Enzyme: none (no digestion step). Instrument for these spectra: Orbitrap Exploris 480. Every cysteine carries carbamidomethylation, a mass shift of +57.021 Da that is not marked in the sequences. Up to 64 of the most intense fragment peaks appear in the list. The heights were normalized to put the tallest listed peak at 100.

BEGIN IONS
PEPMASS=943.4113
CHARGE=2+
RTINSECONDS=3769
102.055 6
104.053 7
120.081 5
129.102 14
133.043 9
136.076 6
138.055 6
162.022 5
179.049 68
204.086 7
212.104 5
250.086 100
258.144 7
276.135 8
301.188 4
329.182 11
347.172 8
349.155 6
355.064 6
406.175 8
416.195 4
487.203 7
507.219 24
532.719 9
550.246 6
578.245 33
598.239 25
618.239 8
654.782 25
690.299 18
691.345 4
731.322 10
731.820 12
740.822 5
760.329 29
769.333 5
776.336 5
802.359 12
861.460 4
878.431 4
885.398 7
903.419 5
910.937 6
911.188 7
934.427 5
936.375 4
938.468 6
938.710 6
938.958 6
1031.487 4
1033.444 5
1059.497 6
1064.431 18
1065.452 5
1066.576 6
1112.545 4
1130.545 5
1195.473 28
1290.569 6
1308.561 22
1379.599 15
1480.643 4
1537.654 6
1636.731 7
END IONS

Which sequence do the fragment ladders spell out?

Given a precursor m/z of 943.4113 and a charge of 2+, the neutral mass equals 1884.808 Da.

The y ions, taken from the C-terminus, build up from water plus a proton (19.018):
y1 179.049: +160.031 = C(+57.02)
y2 250.086: +71.037 = A
y3 349.155: +99.069 = V
y4 406.175: +57.020 = G
y5 507.219: +101.044 = T
y7 691.345: +184.126 = a gap that fits A + L/I (order open)
Whole peptide (MH+) minus the last y ion: 1194.47 = a gap of unknown composition

b series, N-terminal residue first, counted from a proton (1.007):
b(n) 276.135: +275.128 = a gap that fits F + Q, or K + M(+15.99) (order open)
b(n) 347.172: +71.037 = A
b(n) 578.245: +231.073 = a gap that fits A + C(+57.02) (order open)
b(n) 776.336: +198.091 = a gap that fits P + T (order open)
b(n) 936.375: +160.039 = C(+57.02)
b(n) 1064.431: +128.056 = Q
b(n) 1195.473: +131.042 = M
b(n) 1308.561: +113.088 = L/I
b(n) 1379.599: +71.038 = A
b(n) 1480.643: +101.044 = T
b(n) 1537.654: +57.011 = G
b(n) 1636.731: +99.077 = V
MH+ less water exceeds the last b ion by 231.07, corresponding to a gap that fits A + C(+57.02) (order open)

Combined: (275.128 Da)A(231.073 Da)(198.091 Da)CQMLATGVAC. These steps give only the mass of each gap. I and L are not distinguished.

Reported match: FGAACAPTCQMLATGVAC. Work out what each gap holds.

275.128: FGA, 275.127 by calculation
231.073: C[Carbamidomethyl]A, 231.068 by calculation
198.091: PT, 198.100 by calculation
Its calculated mass is 1884.799 Da, and the precursor gives 1884.808.

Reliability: very high, 99%
Labelled peaks: 250.09 y2; 179.05 y1; 578.25 b6; 1195.47 b11; 507.22 y5; 1308.56 b12; 1064.43 b10; 1379.60 b13; 329.18 int ATGV; 731.32 int PTCQML; 133.04 imm(C(cam)); 406.18 y4; 276.14 b3; 347.17 b4; 618.24 int PTCQM; 1636.73 b16; 104.05 imm(M); 258.14 int TGV; 1537.65 b15; 550.25 a6; 349.16 y3; 1290.57 y12-H2O; 120.08 imm(F); 776.34 b8; 1480.64 b14; 691.35 y7; 936.38 b9